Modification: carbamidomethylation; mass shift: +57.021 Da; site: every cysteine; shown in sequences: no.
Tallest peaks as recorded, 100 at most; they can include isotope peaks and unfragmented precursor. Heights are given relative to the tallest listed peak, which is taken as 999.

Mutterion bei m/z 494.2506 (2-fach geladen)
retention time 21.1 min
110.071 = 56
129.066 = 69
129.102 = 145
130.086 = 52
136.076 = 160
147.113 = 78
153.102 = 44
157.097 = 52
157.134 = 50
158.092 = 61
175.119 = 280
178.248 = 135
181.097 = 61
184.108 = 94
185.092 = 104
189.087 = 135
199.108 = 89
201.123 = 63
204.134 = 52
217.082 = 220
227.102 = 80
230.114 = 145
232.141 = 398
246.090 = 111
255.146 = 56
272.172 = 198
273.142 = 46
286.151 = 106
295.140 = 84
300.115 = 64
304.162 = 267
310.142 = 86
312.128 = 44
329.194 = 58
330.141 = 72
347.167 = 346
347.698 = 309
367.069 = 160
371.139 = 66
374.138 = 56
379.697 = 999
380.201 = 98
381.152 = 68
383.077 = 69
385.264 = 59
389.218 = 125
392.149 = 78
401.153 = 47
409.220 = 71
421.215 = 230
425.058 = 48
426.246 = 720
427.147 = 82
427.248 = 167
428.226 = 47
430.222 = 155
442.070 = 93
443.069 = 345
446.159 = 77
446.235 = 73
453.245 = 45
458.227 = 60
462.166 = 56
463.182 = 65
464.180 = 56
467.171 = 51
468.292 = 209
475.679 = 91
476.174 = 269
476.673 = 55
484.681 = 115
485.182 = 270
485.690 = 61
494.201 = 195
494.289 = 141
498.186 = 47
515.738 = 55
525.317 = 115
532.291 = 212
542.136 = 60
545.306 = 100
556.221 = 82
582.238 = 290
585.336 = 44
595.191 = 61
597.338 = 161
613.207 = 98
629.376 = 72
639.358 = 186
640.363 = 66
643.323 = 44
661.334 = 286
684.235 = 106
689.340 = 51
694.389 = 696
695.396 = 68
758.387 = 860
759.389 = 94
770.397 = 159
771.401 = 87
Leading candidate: GATPEM(+15.99)IPR (0.99)
Molecular formula: C41H70N12O14S
Error: +1.1 ppm
Explained intensity: 37%
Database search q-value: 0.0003
Measured neutral mass: 986.487 Da
Order taken from the database: G1-A2, M6-I7
Marked peaks:
129.066,b2
158.092,y1-NH3
175.119,y1
230.114,b3
255.146,y2-NH3
272.172,y2
347.698,y6-CH4SO++
374.138,internal PEM(+15.99)
379.697,y6++
380.201,y6++ 13C
421.215,y7-H2O++
430.222,y7++
468.292,y4-CH4SO
532.291,y4
597.338,y5-CH4SO
643.323,y5-H2O
661.334,y5
694.389,y6-CH4SO
695.396,y6-CH4SO 13C
758.387,y6
759.389,y6 13C

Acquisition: The sample under study is from Moorella thermoacetica ATCC 39073. Sample details: strain: ATCC 39073. Digestion was done with trypsin. Instrument: Orbitrap Fusion Lumos (fragmentation by HCD).